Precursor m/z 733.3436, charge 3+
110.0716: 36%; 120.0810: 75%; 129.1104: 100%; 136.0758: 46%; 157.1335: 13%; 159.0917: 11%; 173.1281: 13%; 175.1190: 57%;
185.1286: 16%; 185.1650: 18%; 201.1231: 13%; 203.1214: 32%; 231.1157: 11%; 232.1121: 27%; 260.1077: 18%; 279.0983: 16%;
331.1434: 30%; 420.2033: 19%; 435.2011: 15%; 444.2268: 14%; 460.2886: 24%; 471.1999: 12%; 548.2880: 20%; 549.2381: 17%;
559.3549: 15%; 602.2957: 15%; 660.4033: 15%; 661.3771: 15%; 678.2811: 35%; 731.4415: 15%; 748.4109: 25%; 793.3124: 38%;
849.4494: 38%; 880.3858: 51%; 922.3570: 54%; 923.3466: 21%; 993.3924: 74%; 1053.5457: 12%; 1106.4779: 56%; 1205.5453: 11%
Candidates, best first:
- C(+57.02)VALSAYDLVLAEDEEMNR, 0.99
Mods: carbamidomethylation on C1
Calculated monoisotopic mass: 2197.0031 Da
Mass error: +2.7 ppm
Explained intensity: 54%
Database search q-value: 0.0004
Protein: Guanine nucleotide-binding protein G(i) subunit alpha-2 (GNAI2, P04899)
Position in protein: 225-243
Protein's organism: Homo sapiens
Observed mass: 2197.009 Da
Cleavage: one end was not made by the enzyme
Assigned peaks:
175.1190  y1
420.2033  y3
678.2811  y5
793.3124  y6
922.3570  y7
993.3924  y8
1106.4779  y9
1205.5453  y10
260.1077  b2
331.1434  b3
444.2268  b4
602.2957  b6
880.3858  b8
232.1121  a2
157.1335  internal-AL-CO
173.1281  internal-LS-CO
185.1286  internal-AL
201.1231  internal-LS
279.0983  internal-YD
136.0758  imm. Y

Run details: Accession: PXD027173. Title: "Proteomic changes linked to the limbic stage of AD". Origin (species): Homo sapiens. Experimental condition: material: brain tissue, entorhinal cortex; clinical group: Alzheimer's disease (Braak stage III-IV); extract: NAS-d3 chemical acetylation, unenriched peptides (global proteome and acetylome). Proteolysis was carried out with trypsin. Spectra from Q Exactive HF, fragmentation method HCD.